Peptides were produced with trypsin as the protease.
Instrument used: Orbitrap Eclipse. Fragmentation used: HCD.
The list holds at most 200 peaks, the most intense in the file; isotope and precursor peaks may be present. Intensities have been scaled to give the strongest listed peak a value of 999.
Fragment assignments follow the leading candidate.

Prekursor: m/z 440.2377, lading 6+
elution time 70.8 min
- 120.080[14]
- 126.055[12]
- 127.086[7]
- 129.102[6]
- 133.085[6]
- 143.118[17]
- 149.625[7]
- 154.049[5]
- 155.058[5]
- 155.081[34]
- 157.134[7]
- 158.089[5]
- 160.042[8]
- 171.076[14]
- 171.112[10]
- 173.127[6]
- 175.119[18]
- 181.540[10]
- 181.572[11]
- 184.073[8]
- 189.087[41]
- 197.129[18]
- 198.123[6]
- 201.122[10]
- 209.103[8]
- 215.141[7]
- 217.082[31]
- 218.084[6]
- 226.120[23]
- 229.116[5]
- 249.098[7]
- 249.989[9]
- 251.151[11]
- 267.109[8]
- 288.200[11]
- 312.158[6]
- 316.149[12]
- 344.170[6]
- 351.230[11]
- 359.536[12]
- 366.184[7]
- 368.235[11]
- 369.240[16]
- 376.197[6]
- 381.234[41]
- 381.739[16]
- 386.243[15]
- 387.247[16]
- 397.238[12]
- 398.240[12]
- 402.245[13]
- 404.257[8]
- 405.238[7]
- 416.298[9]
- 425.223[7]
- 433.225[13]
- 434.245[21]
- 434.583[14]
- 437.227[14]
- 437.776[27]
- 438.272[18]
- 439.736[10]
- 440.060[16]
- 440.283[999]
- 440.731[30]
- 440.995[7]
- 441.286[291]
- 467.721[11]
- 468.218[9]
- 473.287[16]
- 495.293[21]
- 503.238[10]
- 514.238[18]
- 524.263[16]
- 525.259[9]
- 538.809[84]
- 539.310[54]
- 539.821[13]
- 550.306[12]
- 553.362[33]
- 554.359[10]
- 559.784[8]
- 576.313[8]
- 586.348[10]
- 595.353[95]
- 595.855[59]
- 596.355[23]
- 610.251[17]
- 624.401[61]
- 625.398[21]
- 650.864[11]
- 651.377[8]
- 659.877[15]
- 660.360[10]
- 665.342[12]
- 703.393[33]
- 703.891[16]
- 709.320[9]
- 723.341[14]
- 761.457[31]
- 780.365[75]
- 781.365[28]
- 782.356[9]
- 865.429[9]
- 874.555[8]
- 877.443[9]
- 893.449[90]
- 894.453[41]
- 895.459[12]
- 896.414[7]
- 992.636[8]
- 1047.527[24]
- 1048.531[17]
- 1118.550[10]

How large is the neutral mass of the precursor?
2635.383 Da, the result of (m/z minus 1.00728) times 6.

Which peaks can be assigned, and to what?
175.119 y1
288.200 y2
416.298 y3
553.362 y4
624.401 y5
761.457 y6
381.234 y6²⁺
874.555 y7
437.776 y7²⁺
495.293 y8²⁺
538.809 y9²⁺
359.536 y9³⁺
595.353 y10²⁺
397.238 y10³⁺
659.877 y11²⁺
703.393 y12²⁺
171.112 b2
550.306 b5
665.342 b6
780.365 b7
893.449 b8
1047.527 b10
524.263 b10²⁺
1118.550 b11
559.784 b11²⁺
586.348 y10-H2O²⁺
650.864 y11-H2O²⁺
143.118 a2
437.227 p-H2O⁶⁺
155.081 internal PG
189.087 internal SE-CO
217.082 internal SE
226.120 internal PGA
251.151 internal HL
267.109 internal EH
218.084 internal SE M+1
381.739 y6²⁺ M+1
539.310 y9²⁺ M+1
595.855 y10²⁺ M+1
596.355 y10²⁺ M+2
625.398 y5 M+1
703.891 y12²⁺ M+1
781.365 b7 M+1
894.453 b8 M+1
895.459 b8 M+2
1048.531 b10 M+1

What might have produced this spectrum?
  AVEHLDDLPGALSELSDLHAHKLR | 0.99

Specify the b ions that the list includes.
b2, b5, b6, b7, b8, b10 and b11.